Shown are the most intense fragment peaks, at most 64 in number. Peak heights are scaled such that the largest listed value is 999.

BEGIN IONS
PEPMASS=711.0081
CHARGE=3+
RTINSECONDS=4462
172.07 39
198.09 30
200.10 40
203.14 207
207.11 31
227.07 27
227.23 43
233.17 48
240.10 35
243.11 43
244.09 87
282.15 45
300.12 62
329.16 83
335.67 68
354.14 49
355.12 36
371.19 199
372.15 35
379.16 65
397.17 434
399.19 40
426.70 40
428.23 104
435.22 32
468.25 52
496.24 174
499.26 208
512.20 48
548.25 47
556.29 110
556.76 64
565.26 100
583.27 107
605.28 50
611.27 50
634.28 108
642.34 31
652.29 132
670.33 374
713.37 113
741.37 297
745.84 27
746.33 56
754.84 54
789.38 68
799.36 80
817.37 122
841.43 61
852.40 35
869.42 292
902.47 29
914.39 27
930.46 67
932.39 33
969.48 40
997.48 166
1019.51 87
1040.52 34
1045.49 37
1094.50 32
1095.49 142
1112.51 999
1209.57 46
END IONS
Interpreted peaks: y2 (203.14); y10 (1019.51); b3 (329.16); b4 (428.23); b5 (499.26); b6 (556.29); b7 (670.33); b7 2+ (335.67); b8 (741.37); b8 2+ (371.19); b9 (869.42); b9 2+ (435.22); b10 (997.48); b11 (1112.51); b11 2+ (556.76); b12 (1209.57); b12 2+ (605.28); b15 2+ (754.84); b9-NH3 (852.40); b9-NH3 2+ (426.70); b11-H2O (1094.50); b11-NH3 (1095.49); b11-NH3 2+ (548.25); b15-H2O 2+ (745.84); b15-NH3 2+ (746.33); a7 (642.34); a8 (713.37); a9 (841.43); a10 (969.48); internal GN (172.07); internal AQ (200.10); internal AGN (243.11); internal QD (244.09); internal PPS (282.15); internal PSD (300.12); internal QQD (372.15); internal DPPS (397.17); internal PSDV (399.19); internal PPSDV (496.24); internal PPSDVS (583.27)
Candidate: RGDVAGNAQQDPPSDVSSFIA, 99%
Intensity explained: 79%
Cleavages seen: 12 of 20
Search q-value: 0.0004
Protein: Elongation factor 1-alpha (eef1a1l3, Q7ZWA1)
Taxon: Danio rerio

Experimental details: Source organism: Danio rerio. The digest was prepared with trypsin. Ions fragmented via HCD.